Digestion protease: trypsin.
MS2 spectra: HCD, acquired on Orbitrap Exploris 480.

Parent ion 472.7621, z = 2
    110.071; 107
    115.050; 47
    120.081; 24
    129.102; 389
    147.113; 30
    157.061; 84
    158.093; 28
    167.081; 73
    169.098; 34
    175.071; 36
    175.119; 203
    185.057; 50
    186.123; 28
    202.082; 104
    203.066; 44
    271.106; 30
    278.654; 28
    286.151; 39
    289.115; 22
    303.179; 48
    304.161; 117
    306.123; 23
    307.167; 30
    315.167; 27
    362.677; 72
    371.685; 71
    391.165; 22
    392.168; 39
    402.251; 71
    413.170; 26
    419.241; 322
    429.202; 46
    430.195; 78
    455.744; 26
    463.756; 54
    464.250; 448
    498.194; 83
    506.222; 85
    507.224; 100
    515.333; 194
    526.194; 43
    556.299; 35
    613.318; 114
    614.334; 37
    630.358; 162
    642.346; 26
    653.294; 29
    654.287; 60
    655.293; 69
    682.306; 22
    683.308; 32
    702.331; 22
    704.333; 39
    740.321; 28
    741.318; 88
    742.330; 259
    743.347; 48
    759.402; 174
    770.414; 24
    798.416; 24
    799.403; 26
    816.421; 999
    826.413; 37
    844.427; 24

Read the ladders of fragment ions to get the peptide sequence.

Converting the precursor at m/z 472.7621 (2+) to neutral mass gives 943.510 Da.

The y series is read from the C-terminus and starts from water plus a proton (19.018):
y1 175.119: +156.101 = R
y2 303.179: +128.060 = Q
y3 402.251: +99.072 = V
y4 515.333: +113.082 = L/I
y5 630.358: +115.025 = D
y6 759.402: +129.044 = E
y7 816.421: +57.019 = G
Remaining mass between the last y ion and MH+: 128.10 = K

b fragments, read from the N-terminus, starting with one proton (1.007):
b2 186.123: +185.116 = a gap that may be G + K (this step gives no order)
b3 315.167: +129.044 = E
b4 430.195: +115.028 = D
b6 642.346: +212.151 = a gap that may be L/I + V (this step gives no order)
b7 770.414: +128.068 = Q
From: last b ion; to: whole peptide (MH+ - H2O); difference: 156.09 = R

The matched peptide is KGEDLVQR, calculated mass 943.509 Da. The ladders do not distinguish L from I.

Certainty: secure
Assignments:
816.421 y(7)
464.250 parent-NH3++
175.119 y(1)
515.333 y(4)
759.402 y(6)
630.358 y(5)
430.195 b(4)
402.251 y(3)
371.685 y(6)-NH3++
463.756 parent-H2O++
303.179 y(2)
286.151 y(2)-NH3
169.098 b(2)-NH3
307.167 y(5)-NH3++
158.093 y(1)-NH3
186.123 b(2)
315.167 b(3)
642.346 b(6)
799.403 y(7)-NH3
413.170 b(4)-NH3
798.416 y(7)-H2O
770.414 b(7)
Apparently also in the isolation window: SNSFSDER (2+, m/z 471.20): b(2) 202.082, b(3) 289.115, y(2) 304.161, y(4) 506.222, y(5) 653.294, y(6) 740.321